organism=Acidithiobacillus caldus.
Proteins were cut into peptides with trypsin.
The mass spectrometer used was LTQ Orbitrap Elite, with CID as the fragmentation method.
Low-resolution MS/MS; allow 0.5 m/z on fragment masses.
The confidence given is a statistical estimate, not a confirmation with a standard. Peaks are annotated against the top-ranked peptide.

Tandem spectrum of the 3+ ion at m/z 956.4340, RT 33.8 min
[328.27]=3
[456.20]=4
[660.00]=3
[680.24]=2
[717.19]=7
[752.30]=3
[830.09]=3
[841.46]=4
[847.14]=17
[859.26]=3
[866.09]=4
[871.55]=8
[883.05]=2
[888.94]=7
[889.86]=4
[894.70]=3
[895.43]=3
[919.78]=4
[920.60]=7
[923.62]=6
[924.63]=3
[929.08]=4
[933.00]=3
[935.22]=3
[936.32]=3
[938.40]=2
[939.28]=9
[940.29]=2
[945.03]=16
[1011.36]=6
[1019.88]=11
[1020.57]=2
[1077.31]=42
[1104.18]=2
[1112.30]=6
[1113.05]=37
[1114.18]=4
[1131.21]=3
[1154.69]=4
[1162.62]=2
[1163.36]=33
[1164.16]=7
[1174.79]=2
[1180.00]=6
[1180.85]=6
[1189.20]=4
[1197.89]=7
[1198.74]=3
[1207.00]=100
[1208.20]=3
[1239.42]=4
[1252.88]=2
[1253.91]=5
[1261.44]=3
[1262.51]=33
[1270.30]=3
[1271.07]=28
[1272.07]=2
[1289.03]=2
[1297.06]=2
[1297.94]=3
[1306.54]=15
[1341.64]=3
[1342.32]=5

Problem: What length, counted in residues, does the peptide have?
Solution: Peptide length = 28 residues.

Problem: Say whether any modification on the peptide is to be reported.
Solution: Yes. What should be reported: oxidation on M12.

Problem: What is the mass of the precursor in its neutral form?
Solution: It comes to 2866.280 Da, via (m/z − 1.00728) × 3.

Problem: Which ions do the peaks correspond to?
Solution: y23++ = 1207.00, y20++ = 1077.31, y22++ = 1163.36, y25++ = 1306.54, y19++ = 1019.88, b5 = 456.20, y14++ = 752.30, b4 = 328.27, y26++ = 1341.64

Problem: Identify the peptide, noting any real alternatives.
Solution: ANAAQSTADQAM[+15.9949]STANSANQKAEEANEK
Assignment confidence: 99%